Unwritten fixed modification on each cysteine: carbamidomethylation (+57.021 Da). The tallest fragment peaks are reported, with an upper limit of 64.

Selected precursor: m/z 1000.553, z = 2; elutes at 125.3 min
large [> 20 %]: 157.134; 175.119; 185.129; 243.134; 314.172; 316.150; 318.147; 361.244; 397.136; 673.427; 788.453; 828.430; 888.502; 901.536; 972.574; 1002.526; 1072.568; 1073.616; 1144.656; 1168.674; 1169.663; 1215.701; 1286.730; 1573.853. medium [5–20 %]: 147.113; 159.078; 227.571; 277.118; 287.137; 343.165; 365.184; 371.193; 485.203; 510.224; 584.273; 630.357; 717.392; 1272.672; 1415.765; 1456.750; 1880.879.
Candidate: ALELGTEAAATAIDGAIATLK
Match probability: 0.99
Modified residues: none
Share of listed intensity explained: 62%
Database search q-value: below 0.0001
Organism: Paracoccus denitrificans
Assignments: 147.113 is y(1) | 361.244 is y(3) | 673.427 is y(7) | 788.453 is y(8) | 901.536 is y(9) | 972.574 is y(10) | 1073.616 is y(11) | 1144.656 is y(12) | 1215.701 is y(13) | 1286.730 is y(14) | 1415.765 is y(15) | 1573.853 is y(17) | 185.129 is b(2) | 314.172 is b(3) | 157.134 is a(2) | 159.078 is GT internal | 243.134 is LE internal | 343.165 is EAAA internal

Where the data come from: The analysed material came from Paracoccus denitrificans PD1222. Sample conditions: strain: PD1222; material: cells; time: mid-exponential phase; extract: SDS lysate, tryptic peptides (SP3). Protein digestion was performed with trypsin. Spectra from Q Exactive.